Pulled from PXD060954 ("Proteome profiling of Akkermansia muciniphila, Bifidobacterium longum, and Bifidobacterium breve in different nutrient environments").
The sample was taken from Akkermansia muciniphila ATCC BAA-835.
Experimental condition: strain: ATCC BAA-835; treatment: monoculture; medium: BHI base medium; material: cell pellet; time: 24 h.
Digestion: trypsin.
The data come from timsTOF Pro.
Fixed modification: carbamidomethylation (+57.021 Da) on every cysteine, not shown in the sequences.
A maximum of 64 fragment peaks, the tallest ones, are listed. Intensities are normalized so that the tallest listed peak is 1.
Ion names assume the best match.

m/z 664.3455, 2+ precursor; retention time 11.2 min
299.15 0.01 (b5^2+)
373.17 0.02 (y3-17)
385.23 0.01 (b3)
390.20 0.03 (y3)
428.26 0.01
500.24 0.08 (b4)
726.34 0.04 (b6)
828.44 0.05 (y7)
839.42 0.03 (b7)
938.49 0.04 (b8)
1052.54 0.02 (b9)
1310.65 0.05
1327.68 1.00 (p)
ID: RLDDPELVNEK [near certain]
Mods: none
Formula: C56H94N16O21
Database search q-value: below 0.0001
From protein: exo-alpha-sialidase (Amuc_1547, B2ULI1)
Location: 438-448
Species: Akkermansia muciniphila
Neutral mass: 1326.676 Da